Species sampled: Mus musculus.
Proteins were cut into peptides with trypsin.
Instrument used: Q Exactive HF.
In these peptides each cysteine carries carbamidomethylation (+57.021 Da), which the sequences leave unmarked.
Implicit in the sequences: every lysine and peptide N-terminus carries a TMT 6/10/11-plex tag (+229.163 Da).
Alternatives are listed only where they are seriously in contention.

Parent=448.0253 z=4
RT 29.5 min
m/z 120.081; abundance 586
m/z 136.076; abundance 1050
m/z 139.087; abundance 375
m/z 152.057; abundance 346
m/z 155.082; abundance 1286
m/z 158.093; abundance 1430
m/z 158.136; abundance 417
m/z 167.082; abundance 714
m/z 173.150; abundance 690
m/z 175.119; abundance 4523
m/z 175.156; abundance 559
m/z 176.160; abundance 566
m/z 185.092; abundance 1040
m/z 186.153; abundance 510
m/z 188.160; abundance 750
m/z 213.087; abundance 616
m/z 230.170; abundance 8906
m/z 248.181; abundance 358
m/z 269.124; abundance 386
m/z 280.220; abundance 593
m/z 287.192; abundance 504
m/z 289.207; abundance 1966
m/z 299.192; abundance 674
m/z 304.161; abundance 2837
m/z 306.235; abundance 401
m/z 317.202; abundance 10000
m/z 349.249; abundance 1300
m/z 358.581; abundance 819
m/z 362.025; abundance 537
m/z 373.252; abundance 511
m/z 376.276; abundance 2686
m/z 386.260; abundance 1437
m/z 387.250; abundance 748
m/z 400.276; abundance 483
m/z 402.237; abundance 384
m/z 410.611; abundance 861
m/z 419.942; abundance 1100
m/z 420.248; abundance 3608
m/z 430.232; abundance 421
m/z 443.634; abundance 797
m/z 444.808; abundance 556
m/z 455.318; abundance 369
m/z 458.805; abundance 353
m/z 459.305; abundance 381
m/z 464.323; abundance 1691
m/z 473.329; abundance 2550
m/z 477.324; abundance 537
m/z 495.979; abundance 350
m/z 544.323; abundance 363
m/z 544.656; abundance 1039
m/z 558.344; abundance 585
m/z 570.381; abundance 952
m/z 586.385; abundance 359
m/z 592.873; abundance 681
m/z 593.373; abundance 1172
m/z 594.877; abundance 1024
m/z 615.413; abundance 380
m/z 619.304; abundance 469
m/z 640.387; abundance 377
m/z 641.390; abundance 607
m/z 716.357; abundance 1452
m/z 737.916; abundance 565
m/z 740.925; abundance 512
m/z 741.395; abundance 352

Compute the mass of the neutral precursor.
The expression (m/z − 1.00728) × 4 evaluates to 1788.072 Da.

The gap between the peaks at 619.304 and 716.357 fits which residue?
A difference of 97.053 is observed; it matches proline (P), residue mass 97.053.

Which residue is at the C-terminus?
Arginine, symbol R.

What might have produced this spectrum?
#1 KKEPSVEER (prob. 0.98)

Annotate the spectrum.
158.093 y1-NH3 | 175.119 y1 | 230.170 intact tag | 304.161 y2 | 358.581 b3+++ | 419.942 b5+++ | 495.979 b7+++ | 619.304 y5 | 716.357 y6

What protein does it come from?
Hepatoma-derived growth factor-related protein 2 (Hdgfl2, Q3UMU9), residues 462 to 470.

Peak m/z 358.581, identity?
The peak at m/z 358.581 is the ion b3+++, which here means the first 3 residues (KKE), charge 3+.

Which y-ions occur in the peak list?
y1, y2, y5 and y6.